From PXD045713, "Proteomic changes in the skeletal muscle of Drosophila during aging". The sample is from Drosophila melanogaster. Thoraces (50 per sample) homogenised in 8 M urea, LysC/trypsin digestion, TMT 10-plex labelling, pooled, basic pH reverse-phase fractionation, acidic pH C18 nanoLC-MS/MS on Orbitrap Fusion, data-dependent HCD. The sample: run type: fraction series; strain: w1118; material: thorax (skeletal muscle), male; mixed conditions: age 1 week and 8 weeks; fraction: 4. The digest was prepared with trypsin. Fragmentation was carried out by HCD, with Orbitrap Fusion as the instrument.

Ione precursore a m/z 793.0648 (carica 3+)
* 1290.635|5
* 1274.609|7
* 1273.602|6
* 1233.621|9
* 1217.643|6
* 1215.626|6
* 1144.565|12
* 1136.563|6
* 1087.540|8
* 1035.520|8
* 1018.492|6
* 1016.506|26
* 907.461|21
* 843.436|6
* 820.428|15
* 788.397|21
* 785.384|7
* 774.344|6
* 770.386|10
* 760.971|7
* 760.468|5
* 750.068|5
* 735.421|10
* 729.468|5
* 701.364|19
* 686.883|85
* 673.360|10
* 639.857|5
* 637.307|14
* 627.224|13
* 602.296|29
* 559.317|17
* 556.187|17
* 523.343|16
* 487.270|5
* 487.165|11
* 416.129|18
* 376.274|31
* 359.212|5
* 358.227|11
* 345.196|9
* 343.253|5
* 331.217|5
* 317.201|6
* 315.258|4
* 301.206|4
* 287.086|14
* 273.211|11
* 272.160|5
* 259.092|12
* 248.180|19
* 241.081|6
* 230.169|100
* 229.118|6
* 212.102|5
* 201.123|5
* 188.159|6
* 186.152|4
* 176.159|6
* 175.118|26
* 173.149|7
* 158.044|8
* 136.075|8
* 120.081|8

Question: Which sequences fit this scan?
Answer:
  [TMT6plex]-QEDVSLDAGPTQSFNPSLSR: 99%

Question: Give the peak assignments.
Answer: 120.08 [immonium F], 175.12 [y1], 230.17 [tag ion], 358.23 [b1], 487.27 [b2], 559.32 [y5], 602.30 [b3], 637.31 [y12-NH3^2], 673.36 [y6], 701.36 [b4], 770.39 [b5-H2O], 788.40 [b5], 820.43 [y7], 907.46 [y8], 1016.51 [b7], 1018.49 [y9-NH3], 1035.52 [y9], 1087.54 [b8], 1136.56 [y10], 1144.57 [b9], 1233.62 [y11], 1273.60 [y12-NH3], 1274.61 [y12-NH3 M+1], 1290.64 [y12]